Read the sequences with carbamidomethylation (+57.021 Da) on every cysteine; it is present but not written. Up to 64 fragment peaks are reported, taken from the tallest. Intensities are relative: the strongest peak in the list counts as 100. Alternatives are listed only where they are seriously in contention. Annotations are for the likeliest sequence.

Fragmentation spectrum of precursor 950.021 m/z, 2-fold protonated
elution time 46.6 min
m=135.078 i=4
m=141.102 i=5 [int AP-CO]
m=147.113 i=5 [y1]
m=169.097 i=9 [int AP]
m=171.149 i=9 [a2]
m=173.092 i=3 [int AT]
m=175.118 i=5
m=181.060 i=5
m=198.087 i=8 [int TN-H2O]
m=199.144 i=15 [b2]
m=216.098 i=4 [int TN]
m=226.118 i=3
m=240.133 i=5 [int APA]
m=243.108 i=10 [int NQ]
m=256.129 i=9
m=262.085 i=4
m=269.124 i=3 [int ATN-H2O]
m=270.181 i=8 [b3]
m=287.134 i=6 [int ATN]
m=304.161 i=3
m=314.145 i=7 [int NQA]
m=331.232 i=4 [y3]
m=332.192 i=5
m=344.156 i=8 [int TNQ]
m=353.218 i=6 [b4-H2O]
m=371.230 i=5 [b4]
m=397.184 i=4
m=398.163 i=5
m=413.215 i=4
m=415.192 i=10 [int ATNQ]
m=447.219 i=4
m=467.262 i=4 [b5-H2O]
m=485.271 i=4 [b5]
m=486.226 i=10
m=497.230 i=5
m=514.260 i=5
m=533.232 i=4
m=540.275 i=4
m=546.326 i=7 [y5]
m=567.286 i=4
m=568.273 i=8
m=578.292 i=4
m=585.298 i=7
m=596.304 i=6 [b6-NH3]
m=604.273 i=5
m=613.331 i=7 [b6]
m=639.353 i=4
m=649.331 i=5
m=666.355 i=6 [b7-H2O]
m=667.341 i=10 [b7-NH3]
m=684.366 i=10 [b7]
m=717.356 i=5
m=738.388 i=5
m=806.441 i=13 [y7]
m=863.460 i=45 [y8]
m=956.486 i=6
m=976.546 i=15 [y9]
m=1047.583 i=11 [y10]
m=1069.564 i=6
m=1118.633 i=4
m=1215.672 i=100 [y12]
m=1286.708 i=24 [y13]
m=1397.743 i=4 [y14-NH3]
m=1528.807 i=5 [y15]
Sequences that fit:
#1 VVATNQAPAAIGPYSQAIK 0.99
Calculated mass: 1898.0262 Da; Matched intensity: 74%; Cleavages seen: 13 of 18; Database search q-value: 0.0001

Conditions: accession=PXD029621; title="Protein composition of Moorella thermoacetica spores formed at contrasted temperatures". The biological source of the sample is Moorella thermoacetica ATCC 39073. Experimental condition: strain: ATCC 39073; material: spores; treatment: sporulation at 55 °C; medium: meat liver agar; extract: total spore protein extract. Peptides were generated by digestion with trypsin. Acquisition details: instrument Exactive Plus, fragmentation HCD.